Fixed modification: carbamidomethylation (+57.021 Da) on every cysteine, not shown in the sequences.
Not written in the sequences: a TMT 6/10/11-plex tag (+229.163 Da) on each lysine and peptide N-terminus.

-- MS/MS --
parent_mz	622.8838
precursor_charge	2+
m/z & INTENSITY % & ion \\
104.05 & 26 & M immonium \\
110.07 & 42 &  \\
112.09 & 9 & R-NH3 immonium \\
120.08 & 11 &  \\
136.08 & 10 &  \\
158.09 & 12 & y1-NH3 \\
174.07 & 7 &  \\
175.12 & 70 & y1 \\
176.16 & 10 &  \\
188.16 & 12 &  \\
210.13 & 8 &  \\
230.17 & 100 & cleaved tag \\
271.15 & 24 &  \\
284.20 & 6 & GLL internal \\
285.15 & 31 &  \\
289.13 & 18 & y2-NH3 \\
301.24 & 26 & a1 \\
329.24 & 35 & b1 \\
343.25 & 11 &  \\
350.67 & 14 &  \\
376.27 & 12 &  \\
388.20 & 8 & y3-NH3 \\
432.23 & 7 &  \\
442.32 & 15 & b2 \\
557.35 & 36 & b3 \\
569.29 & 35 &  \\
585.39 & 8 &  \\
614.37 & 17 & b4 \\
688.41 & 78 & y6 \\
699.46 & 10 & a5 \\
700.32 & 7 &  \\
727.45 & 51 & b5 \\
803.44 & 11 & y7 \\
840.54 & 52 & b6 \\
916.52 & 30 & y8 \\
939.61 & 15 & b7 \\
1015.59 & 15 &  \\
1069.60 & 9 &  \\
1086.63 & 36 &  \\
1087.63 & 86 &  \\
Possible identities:
1. VIDGLLVMR (prob. 99%)
Mods: only the fixed ones
Molecular formula: C53[13C]4H102N13[15N]O14S
Error: +0.4 ppm
Cleavages seen: 8 of 8
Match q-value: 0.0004
Protein: Peptidyl-prolyl cis-trans isomerase (NEMVEDRAFT_v1g165372, A7S1Q9)
Position in protein: 141-149
Species: Nematostella vectensis
Observed mass: 1243.753 Da
Order not fixed by the main ion series: none

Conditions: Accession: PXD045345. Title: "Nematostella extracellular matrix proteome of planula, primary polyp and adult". In terms of species, the sample is from Nematostella vectensis. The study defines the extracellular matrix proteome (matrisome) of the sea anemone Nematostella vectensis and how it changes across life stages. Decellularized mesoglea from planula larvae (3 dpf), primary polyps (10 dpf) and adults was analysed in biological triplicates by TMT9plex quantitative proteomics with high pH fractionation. The sample: material: decellularized mesoglea (extracellular matrix). Proteolysis: trypsin. Instrument of acquisition: Q Exactive.